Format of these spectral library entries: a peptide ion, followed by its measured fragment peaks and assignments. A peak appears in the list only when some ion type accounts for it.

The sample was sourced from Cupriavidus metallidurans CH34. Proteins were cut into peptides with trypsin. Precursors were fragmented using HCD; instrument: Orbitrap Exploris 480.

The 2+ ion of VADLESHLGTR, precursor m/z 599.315
143.118(0.72) a2,158.092(0.14) y1-NH3,171.113(0.47) b2,175.119(0.34) y1,201.124(0.39) internal-DL-CO,225.099(0.11) internal-SH,229.118(0.13) internal-DL,243.133(0.13) internal-LE,286.140(0.91) b3,333.189(0.40) y3
391.204(0.12) y7-H2O(2+),446.270(0.33) y4,514.263(0.27) y9(2+),549.780(0.18) y10(2+),583.332(0.39) y5,653.339(0.15) y6-NH3,670.366(1.00) y6,799.405(0.94) y7,912.493(0.35) y8,1027.520(0.96) y9
1098.552(0.24) y10
Assignment confidence: near certain

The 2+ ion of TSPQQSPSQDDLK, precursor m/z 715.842
157.097(0.04) internal-SP-CO,161.092(0.18) a2,167.081(0.03) internal-SP-H2O,185.092(0.04) internal-SP,189.086(0.09) b2,198.124(0.24) internal-PQ-CO,216.098(0.04) internal-QS,226.118(1.00) internal-PQ,257.123(0.08) internal-QQ,260.196(0.36) y2
268.129(0.06) b3-H2O,295.139(0.06) internal-SPQ-H2O,313.151(0.05) internal-SPQ,354.178(0.31) internal-PQQ,359.119(0.03) internal-QDD,375.223(0.12) y3,396.187(0.04) b4-H2O,401.701(0.05) y7(2+),414.201(0.03) b4,428.179(0.07) internal-PSQD
441.209(0.19) internal-SPQQ,445.216(0.04) y8(2+),490.253(0.10) y4,543.204(0.20) internal-PSQDD,564.269(0.16) y10-H2O(2+),601.280(0.03) y5-NH3,612.796(0.06) y11-H2O(2+),613.289(0.25) y11-NH3(2+),618.305(0.06) y5,621.801(0.54) y11(2+)
705.343(0.13) y6,784.377(0.05) y7-H2O,802.393(0.89) y7,871.408(0.08) y8-H2O,872.399(0.05) y8-NH3,889.425(0.77) y8,999.473(0.17) y9-H2O,1000.460(0.49) y9-NH3,1017.485(0.30) y9,1127.533(0.04) y10-H2O
1128.518(0.21) y10-NH3,1145.538(0.10) y10,1242.595(0.13) y11
Assignment confidence: near certain